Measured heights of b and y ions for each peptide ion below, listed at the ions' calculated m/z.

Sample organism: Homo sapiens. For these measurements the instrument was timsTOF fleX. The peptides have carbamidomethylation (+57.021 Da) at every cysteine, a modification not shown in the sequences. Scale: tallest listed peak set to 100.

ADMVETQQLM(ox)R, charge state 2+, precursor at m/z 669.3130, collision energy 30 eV
318.112 100 b3
417.180 26 b4
546.223 37 b5
792.403 22 y6
921.446 71 y7
1020.514 75 y8
1163.507 38 b10

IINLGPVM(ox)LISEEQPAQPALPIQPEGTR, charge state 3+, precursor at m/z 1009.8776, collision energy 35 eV
449.243 66 y8^2
454.302 23 b4
511.324 31 b5
559.283 51 y5
589.830 100 y11^2
653.859 52 y12^2
687.342 7 y6
707.445 10 b7
737.904 56 y14^2
800.426 44 y7
854.480 45 b8
866.455 56 y16^2
897.479 48 y8
967.565 54 b9
974.492 73 y18^2
1010.563 35 y9
1080.649 31 b10
1081.600 28 y10
1178.653 50 y11
1287.665 47 y24^2

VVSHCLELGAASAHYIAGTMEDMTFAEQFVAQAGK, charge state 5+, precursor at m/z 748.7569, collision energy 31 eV
348.679 61 b6^2
413.200 58 b7^2
469.742 39 b8^2
474.267 40 y5
533.771 48 b10^2
573.336 73 y6
598.309 50 y11^2
648.833 54 y12^2
696.350 30 b6
720.404 100 y7
798.385 58 b15^2
825.392 21 b7
848.462 42 y8
854.927 45 b16^2
890.446 52 b17^2
918.957 56 b18^2
938.476 49 b8
969.481 52 b19^2
977.505 15 y9
995.498 20 b9
1035.001 41 b20^2
1048.542 16 y10
1099.522 40 b21^2
1157.036 27 b22^2
1195.611 12 y11
1222.556 18 b23^2
1346.614 35 b25^2

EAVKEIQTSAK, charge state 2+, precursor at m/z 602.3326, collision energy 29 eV
305.182 85 y3
406.230 100 y4
428.250 85 b4
534.288 39 y5
557.293 63 b5
647.372 30 y6
670.377 70 b6
776.415 53 y7
798.436 68 b7
904.510 86 y8
1003.578 68 y9
1057.552 62 b10

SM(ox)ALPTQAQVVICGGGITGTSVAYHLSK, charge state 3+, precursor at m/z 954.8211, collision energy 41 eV
306.112 33 b3
419.196 100 b4
484.288 88 y4
516.249 41 b5
647.351 58 y5
718.388 68 y6
804.396 53 y16^2
817.457 30 y7
904.489 58 y8
1043.519 48 b10
1059.554 14 y21^2
1062.558 47 y10
1163.605 70 y11
1174.107 74 y23^2
1222.634 95 y24^2
1279.176 92 y25^2
1314.694 44 y26^2
1315.159 71 b26^2

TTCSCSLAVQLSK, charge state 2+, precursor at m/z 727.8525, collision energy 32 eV
234.145 75 y2
347.229 57 y3
450.165 12 b4
475.287 67 y4
574.356 52 y5
610.196 89 b5
645.393 88 y6
758.477 91 y7
810.312 35 b7
845.509 91 y8
881.349 23 b8
980.418 100 b9
1005.540 29 y9
1092.572 24 y10
1252.602 21 y11

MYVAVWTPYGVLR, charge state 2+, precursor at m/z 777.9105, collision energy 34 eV
295.111 77 b2
394.180 75 b3
465.217 87 b4
564.285 27 b5
704.409 71 y6
750.364 80 b6
805.457 100 y7
851.412 27 b7
991.536 83 y8
1090.604 13 y9
1161.641 45 y10
1260.710 67 y11

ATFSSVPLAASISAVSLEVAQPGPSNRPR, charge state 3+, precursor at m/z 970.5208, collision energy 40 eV
407.193 27 b4
494.225 74 b5
593.293 48 b6
803.430 50 b8
839.455 13 y16^2
983.029 69 y19^2
1018.548 74 y20^2
1054.066 10 y21^2
1110.608 82 y22^2
1159.135 100 y23^2
1208.669 44 y24^2
1252.185 47 y25^2
1295.701 49 y26^2
1369.235 45 y27^2

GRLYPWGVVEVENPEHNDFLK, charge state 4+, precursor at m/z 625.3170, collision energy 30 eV
407.265 52 y3
465.253 67 b8^2
490.277 83 b4
522.292 44 y4
557.270 63 y9^2
587.330 35 b5
621.791 44 y10^2
636.335 44 y5
671.325 34 y11^2
735.847 45 y12^2
773.394 20 y6
773.409 35 b6
785.381 65 y13^2
830.431 100 b7
834.915 64 y14^2
863.426 29 y15^2
863.433 52 b15^2
902.437 19 y7
929.499 29 b8
956.465 39 y16^2
999.489 35 y8
1028.568 65 b9
1113.532 17 y9
1157.610 52 b10
1242.575 34 y10
1341.643 44 y11

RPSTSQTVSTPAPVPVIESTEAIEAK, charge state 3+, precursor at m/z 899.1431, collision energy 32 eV
379.693 26 b7^2
429.227 41 b8^2
472.743 68 b9^2
523.267 20 b10^2
607.312 78 b12^2
643.846 56 y12^2
655.839 52 b13^2
705.373 74 b14^2
741.906 100 y14^2
753.899 20 b15^2
758.379 49 b7
761.404 16 y7
825.951 99 y16^2
848.436 45 y8
857.448 45 b8
859.975 38 b17^2
876.475 64 y17^2
919.991 62 y18^2
944.480 7 b9
968.013 29 b19^2
977.479 32 y9
1018.537 43 b20^2
1020.049 49 y20^2
1045.527 86 b10
1084.078 33 y21^2
1090.563 10 y10
1175.118 26 b23^2
1213.617 37 b12
1275.158 29 b25^2
1286.684 42 y12
1409.738 49 b14
1482.805 25 y14

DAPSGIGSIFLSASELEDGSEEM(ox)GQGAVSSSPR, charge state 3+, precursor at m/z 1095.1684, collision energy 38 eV
359.204 58 y3
428.178 100 b5
446.236 48 y4
533.268 80 y5
541.262 61 b6
546.759 62 y11^2
598.283 48 b7
611.280 86 y12^2
632.336 32 y6
675.801 56 y13^2
685.315 60 b8
703.373 45 y7
747.828 50 y15^2
760.395 58 y8
798.399 48 b9
805.342 81 y16^2
869.863 58 y17^2
888.453 27 y9
926.405 49 y18^2
945.468 63 b10
945.475 19 y10
990.926 67 y19^2
1034.442 46 y20^2
1058.552 70 b11
1069.961 62 y21^2
1092.510 9 y11
1113.477 57 y22^2
1145.584 20 b12
1170.019 45 y23^2
1216.621 10 b13
1221.553 52 y12
1243.553 50 y24^2
1300.095 45 y25^2
1303.653 50 b14
1350.595 47 y13
1372.122 10 y27^2
1545.780 23 b16

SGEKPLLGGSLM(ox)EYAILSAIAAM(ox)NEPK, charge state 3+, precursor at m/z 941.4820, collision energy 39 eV
373.208 18 y3
445.226 24 y8^2
487.251 15 y4
593.810 63 b12^2
634.286 80 y5
658.332 67 b13^2
705.324 44 y6
725.419 56 b7
739.863 58 b14^2
775.382 57 b15^2
776.361 100 y7
782.441 7 b8
818.916 19 y15^2
831.924 69 b16^2
888.466 88 b17^2
889.445 38 y8
931.982 45 b18^2
960.482 42 y9
967.501 31 b19^2
1024.043 74 b20^2
1039.578 51 b11
1047.514 84 y10
1049.513 54 y20^2
1059.561 38 b21^2
1095.080 27 b22^2
1160.598 63 y11
1162.597 33 y22^2
1186.614 30 b12
1211.124 25 y23^2
1225.619 38 b24^2
1273.682 26 y12
1290.140 44 b25^2

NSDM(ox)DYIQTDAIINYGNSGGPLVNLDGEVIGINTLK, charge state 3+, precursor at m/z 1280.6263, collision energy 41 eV
475.287 32 y4
588.372 10 y5
645.393 65 y6
742.235 13 b6
758.477 50 y7
847.988 92 y16^2
855.319 63 b7
857.545 10 y8
948.525 54 y19^2
983.378 25 b8
1034.058 65 y21^2
1158.636 100 y11
1172.611 71 y23^2
1199.452 62 b10
1229.153 72 y24^2
1271.721 66 y12
1285.695 49 y25^2
1383.573 74 b12
1385.763 13 y13
1496.657 10 b13

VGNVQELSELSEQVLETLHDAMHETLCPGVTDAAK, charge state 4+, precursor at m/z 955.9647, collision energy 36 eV
271.140 1 b3
370.208 5 b4
498.267 3 b5
505.262 2 y5
566.787 3 y11^2
604.330 2 y6
627.310 8 b6
631.308 4 y12^2
661.352 2 y7
699.838 3 y13^2
740.394 1 b7
758.404 5 y8
800.877 2 y15^2
827.426 2 b8
858.390 5 y16^2
918.435 5 y9
926.919 3 y17^2
956.468 100 b9
983.461 2 y18^2
1031.519 3 y10
1033.985 1 y19^2
1053.539 3 b19^2
1069.552 2 b10
1098.507 5 y20^2
1132.567 1 y11
1146.571 2 b21^2
1155.049 4 y21^2
1156.584 1 b11
1204.583 1 y22^2
1261.609 2 y12
1268.612 3 y23^2
1285.627 1 b12
1333.133 2 y24^2
1413.686 2 b13
1433.192 2 y26^2
1452.208 1 b26^2